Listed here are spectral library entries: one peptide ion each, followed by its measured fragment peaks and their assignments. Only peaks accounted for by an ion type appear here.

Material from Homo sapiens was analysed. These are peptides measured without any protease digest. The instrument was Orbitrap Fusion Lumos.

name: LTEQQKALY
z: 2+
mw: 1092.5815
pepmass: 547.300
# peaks
mz=102.055, int=66, annotation=Imm-E
mz=136.076, int=186, annotation=Imm-Y
mz=182.082, int=500, annotation=y1
mz=187.145, int=229, annotation=a2
mz=197.129, int=149, annotation=b2-H2O
mz=215.140, int=253, annotation=b2
mz=295.166, int=118, annotation=y2
mz=326.172, int=97, annotation=b3-H2O
mz=447.758, int=50, annotation=b8-H2O 2+
mz=494.299, int=134, annotation=y4
mz=600.301, int=66, annotation=b5
mz=622.358, int=211, annotation=y5
mz=728.397, int=111, annotation=b6
mz=733.391, int=79, annotation=y6-NH3
mz=750.417, int=162, annotation=y6
mz=771.439, int=127, annotation=a7
mz=781.423, int=90, annotation=b7-H2O
mz=799.433, int=999, annotation=b7
mz=861.448, int=135, annotation=y7-H2O
mz=879.459, int=473, annotation=y7
mz=884.522, int=140, annotation=a8
mz=912.517, int=386, annotation=b8
mz=980.507, int=354, annotation=y8
Reliability: 99%

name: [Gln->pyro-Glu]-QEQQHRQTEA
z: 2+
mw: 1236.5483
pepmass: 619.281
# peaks
mz=369.141, int=15, annotation=b3
mz=459.713, int=20, annotation=b7 2+
mz=501.232, int=25, annotation=b8-H2O 2+
mz=566.246, int=16, annotation=b9-NH3 2+
mz=604.307, int=35, annotation=y5
mz=634.260, int=15, annotation=b5
mz=741.366, int=41, annotation=y6
mz=790.359, int=20, annotation=b6
mz=869.424, int=22, annotation=y7
mz=1148.510, int=218, annotation=b9
mz=1237.558, int=999, annotation=parent
Reliability: 99%

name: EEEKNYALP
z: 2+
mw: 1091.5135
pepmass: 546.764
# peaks
mz=102.055, int=20, annotation=a1
mz=116.071, int=999, annotation=y1
mz=136.076, int=80, annotation=Imm-Y
mz=229.155, int=154, annotation=y2
mz=231.098, int=23, annotation=a2
mz=241.082, int=31, annotation=b2-H2O
mz=259.093, int=30, annotation=b2
mz=278.114, int=29, annotation=int NY
mz=349.152, int=65, annotation=int NYA
mz=370.126, int=14, annotation=b3-H2O
mz=388.137, int=16, annotation=b3
mz=388.167, int=32, annotation=b6-H2O 2+
mz=423.686, int=28, annotation=b7-H2O 2+
mz=432.692, int=32, annotation=b7 2+
mz=462.236, int=56, annotation=int NYAL
mz=477.247, int=68, annotation=int KNYA
mz=498.221, int=47, annotation=b4-H2O
mz=516.231, int=17, annotation=b4
mz=612.264, int=78, annotation=b5-H2O
mz=630.274, int=49, annotation=b5
mz=765.344, int=24, annotation=a6
mz=775.328, int=165, annotation=b6-H2O
mz=793.338, int=137, annotation=b6
mz=836.383, int=131, annotation=a7
mz=846.366, int=256, annotation=b7-H2O
mz=864.376, int=455, annotation=b7
mz=949.464, int=75, annotation=a8
mz=959.450, int=160, annotation=b8-H2O
mz=977.460, int=428, annotation=b8
Reliability: 99%